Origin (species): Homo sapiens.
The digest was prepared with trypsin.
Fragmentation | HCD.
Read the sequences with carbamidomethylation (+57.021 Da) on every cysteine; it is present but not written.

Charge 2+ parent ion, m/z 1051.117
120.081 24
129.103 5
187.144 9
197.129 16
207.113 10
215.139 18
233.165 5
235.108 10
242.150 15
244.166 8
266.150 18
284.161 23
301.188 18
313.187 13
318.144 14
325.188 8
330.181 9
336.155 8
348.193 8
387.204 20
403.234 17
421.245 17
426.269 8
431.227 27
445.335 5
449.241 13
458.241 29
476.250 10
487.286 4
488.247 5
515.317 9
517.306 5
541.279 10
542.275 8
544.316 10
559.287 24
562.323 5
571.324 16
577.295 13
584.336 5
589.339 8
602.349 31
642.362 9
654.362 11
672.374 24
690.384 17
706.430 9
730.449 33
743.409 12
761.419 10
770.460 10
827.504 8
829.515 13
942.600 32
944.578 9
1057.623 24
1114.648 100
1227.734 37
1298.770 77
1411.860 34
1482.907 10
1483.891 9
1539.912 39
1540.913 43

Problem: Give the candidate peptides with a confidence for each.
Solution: LTSFIGAIAIGDLVKSTLGPK
Confidence in the match: very high

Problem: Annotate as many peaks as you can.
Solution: 244.166 (y2+); 301.188 (y3+); 515.317 (y5+); 602.349 (y6+); 730.449 (y7+); 829.515 (y8+); 942.600 (y9+); 1057.623 (y10+); 1114.648 (y11+); 1227.734 (y12+); 1298.770 (y13+); 1411.860 (y14+); 706.430 (y14++); 1539.912 (y16+); 770.460 (y16++); 215.139 (b2+); 449.241 (b4+); 562.323 (b5+); 690.384 (b7+); 129.103 (y1-H2O+); 584.336 (y6-H2O+); 197.129 (b2-H2O+); 284.161 (b3-H2O+); 431.227 (b4-H2O+); 544.316 (b5-H2O+); 672.374 (b7-H2O+); 187.144 (a2+); 421.245 (a4+); 207.113 (internal SF-CO); 235.108 (internal SF); 242.150 (internal IGA); 313.187 (internal GAIA); 318.144 (internal TSF-H2O); 330.181 (internal SFI-H2O); 336.155 (internal TSF); 348.193 (internal SFI); 120.081 (immonium F); 1540.913 (y16+ M+1)

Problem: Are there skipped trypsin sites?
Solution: 1 missed: after K15.

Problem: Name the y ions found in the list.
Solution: y2, y3, y5, y6, y7, y8, y9, y10, y11, y12, y13, y14 and y16.

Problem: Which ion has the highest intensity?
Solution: The peak at m/z 1114.648 belongs to y11+, i.e. the last 11 residues (GDLVKSTLGPK), charge 1+.